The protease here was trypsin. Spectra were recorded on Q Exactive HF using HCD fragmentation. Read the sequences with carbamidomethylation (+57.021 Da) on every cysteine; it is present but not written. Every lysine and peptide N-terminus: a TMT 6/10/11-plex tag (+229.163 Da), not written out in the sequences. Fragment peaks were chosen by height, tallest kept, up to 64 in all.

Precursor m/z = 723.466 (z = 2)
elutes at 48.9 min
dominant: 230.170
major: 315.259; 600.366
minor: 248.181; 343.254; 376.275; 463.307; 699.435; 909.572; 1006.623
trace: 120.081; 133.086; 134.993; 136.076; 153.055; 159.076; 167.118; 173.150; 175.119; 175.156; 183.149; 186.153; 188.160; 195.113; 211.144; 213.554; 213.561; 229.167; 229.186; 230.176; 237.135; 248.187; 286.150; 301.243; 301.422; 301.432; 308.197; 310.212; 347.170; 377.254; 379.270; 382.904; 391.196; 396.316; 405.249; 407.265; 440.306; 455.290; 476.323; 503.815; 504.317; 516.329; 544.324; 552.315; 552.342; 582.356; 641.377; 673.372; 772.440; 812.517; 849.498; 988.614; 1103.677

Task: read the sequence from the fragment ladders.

Precursor neutral mass is 1444.917 Da (m/z 723.466, charge state 2+).

y series | from C-terminus | start H2O + H+ (19.018):
y1 376.275: +357.257 = K(+229.16)
y2 463.307: +87.032 = S
y3 600.366: +137.059 = H
y4 699.435: +99.069 = V
y5 812.517: +113.082 = L/I
y6 909.572: +97.055 = P
y7 1006.623: +97.051 = P
y8 1103.677: +97.054 = P
MH+ exceeds the last y ion by 342.25, corresponding to L/I with the terminal +229.16

b series read N-terminus first; origin at a proton (1.007):
b1 343.254: +342.247 = L/I with the terminal +229.16
b2 440.306: +97.052 = P

The match is IPPPLVHSK (calculated mass 1444.917 Da). The mass differences alone cannot distinguish L from I.

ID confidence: 99%
Fragment ions: intact tag (230.17); a_1 (315.26); y_3 (600.37); b_1 (343.25); y_2 (463.31); y_1 (376.28); y_6 (909.57); y_7 (1006.62); y_4 (699.44); int(PPLV) (407.27); y_8 (1103.68); int(PPPLV) (504.32); y_7²⁺ (503.82); int(PL) (211.14); int(PP) (195.11); int(PPPL) (405.25); int(PPL) (308.20); y_5 (812.52); int(PL-CO) (183.15); int(PPLVH) (544.32); y_6²⁺ (455.29); int(PP-CO) (167.12); y_3-H2O (582.36); b_2 (440.31); int(PPPLVH) (641.38); int(VH) (237.14); int(PLV) (310.21); y_7-H2O (988.61); y_8²⁺ (552.34)